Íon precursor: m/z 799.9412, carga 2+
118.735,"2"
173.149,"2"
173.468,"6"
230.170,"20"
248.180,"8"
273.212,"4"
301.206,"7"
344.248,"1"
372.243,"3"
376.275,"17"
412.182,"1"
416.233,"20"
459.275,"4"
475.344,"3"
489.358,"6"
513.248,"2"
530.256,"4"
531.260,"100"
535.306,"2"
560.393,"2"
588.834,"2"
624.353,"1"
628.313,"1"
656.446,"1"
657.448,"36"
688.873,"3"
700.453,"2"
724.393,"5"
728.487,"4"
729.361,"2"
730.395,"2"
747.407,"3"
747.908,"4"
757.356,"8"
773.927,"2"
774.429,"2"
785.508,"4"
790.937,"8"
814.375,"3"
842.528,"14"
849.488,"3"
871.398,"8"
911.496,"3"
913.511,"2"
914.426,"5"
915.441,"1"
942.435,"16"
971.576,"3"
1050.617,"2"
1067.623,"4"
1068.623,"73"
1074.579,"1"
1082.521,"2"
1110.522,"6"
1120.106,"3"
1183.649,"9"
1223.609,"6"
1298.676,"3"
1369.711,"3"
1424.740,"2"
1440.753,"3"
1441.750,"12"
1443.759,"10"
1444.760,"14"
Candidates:
  (tmt)-ADDPEGGAPALK(tmt) (0.99)
Molecular formula: C64[13C]8H117N15[15N]2O23
Explained intensity: 75%
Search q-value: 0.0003
Protein: Carbamoyl phosphate synthase arginine-specific large chain, mitochondrial (CTHT_0009410, G0S0B3)
Residues: 1054-1065
Species: Chaetomium thermophilum
Neutral mass: 1597.868 Da
Order not shown by the fragments: none
Fragment ions: b3 (531.260) | y9 (1068.623) | y4 (657.448) | b2 (416.233) | intact tag (230.170) | y1 (376.275) | b8 (942.435) | y7 (842.528) | y10 (1183.649) | b7 (871.398) | b5 (757.356) | p-H2O++ (790.937) | b1 (301.206) | y2 (489.358) | b10 (1110.522) | b11 (1223.609) | y6 (785.508) | y5 (728.487) | a1 (273.212) | b6 (814.375) | y11 (1298.676) | y8 (971.576) | y9-H2O (1050.617) | a5 (729.361) | b3-H2O (513.248) | y3 (560.393) | int PEGGA (412.182) | b4 (628.313)

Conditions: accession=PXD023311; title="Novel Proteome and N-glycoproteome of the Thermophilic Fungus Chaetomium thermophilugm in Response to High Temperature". The sample was prepared from Thermochaetoides thermophila. Experimental condition: strain: CGMCC 3.17990; material: mycelium; medium: CCM medium; time: 3 days growth; temperature: 30, 50 and 55 °C mixed in one TMT set; fraction: 4. Digestion of the proteins employed trypsin. The spectra come from Q Exactive Plus, and fragmentation was by HCD.